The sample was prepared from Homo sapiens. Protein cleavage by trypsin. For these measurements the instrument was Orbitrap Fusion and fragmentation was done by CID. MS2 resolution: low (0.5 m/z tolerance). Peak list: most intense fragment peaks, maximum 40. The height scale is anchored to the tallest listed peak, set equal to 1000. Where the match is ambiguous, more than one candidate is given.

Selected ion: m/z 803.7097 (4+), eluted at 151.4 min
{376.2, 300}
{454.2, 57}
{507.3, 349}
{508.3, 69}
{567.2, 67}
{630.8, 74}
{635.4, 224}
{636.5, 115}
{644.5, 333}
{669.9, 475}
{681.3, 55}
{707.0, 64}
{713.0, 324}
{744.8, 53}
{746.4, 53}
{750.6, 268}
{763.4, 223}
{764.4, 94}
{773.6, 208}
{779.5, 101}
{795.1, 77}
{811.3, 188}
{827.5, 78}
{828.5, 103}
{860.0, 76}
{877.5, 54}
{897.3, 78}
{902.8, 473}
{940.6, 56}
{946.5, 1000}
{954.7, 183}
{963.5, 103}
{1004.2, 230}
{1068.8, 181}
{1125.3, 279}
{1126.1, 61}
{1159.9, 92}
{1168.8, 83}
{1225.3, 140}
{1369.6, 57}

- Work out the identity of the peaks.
  y1 +K(+229.16)	376.2
y2 +M	507.3
y3 +Q	635.4
y4 +Q	763.4
b7(2+)	644.5
b13(2+)	954.7
b14(2+) +V	1004.2
b15(2+) +E	1068.8
b16(2+) +I	1125.3
b17(2+) +S	1168.8
b18(2+) +L	1225.3
y4-17	746.4
b17-18(2+)	1159.9
y6 or y15(2+)	963.5
y2+i	508.3
y3+i	636.5
y4+i	764.4

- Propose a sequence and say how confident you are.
  (+229.16)-VK(+229.16)PVFEEPPNPTNVEISLQQMK(+229.16) (99%)

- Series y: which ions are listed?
  y1, y2, y3 and y4.